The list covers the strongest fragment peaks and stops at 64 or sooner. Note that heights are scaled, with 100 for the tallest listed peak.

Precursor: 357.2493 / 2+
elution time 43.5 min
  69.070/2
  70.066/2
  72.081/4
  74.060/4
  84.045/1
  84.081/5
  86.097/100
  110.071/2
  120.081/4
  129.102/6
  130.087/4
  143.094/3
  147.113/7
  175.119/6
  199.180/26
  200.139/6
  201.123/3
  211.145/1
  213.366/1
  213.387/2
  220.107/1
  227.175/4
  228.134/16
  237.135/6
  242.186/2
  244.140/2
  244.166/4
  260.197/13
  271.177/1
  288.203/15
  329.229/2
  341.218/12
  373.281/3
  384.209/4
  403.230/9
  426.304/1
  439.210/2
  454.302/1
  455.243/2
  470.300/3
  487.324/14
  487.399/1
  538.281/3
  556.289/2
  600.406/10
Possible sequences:
#1 LIGGILK [0.90]
#2 LLGGLLK [0.05]
I/L variants: identical fragment masses.
Modified residues: none | Molecular formula: C34H64N8O8 | Calculated mass: 712.4847 Da | Bond coverage: 5 of 6 | Precursor neutral mass: 712.484 Da | Order not shown by the fragments: none
Assigned peaks (first sequence): 147.113 is y1 | 260.197 is y2 | 373.281 is y3 | 487.324 is y5 | 244.166 is y5(2+) | 600.406 is y6 | 227.175 is b2 | 341.218 is b4 | 454.302 is b5 | 129.102 is y1-18 | 130.087 is y1-17 | 242.186 is y2-18 | 470.300 is y5-17 | 199.180 is a2 | 426.304 is a5 | 228.134 is int. IGG | 84.081 is imm K-17 | 86.097 is imm L/I

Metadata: The specimen is from Maribacter sp. MAR_2009_72. Experimental condition: strain: MAR_2009_72 (DSM 29384); material: cells; medium: HaHa_100V with 0.3 g/L casamino acids; treatment: galactose; dose: 2 g/L; time: harvest at OD600 0.25. The enzyme used for digestion was trypsin. Note that the data were acquired on Q Exactive HF with HCD fragmentation.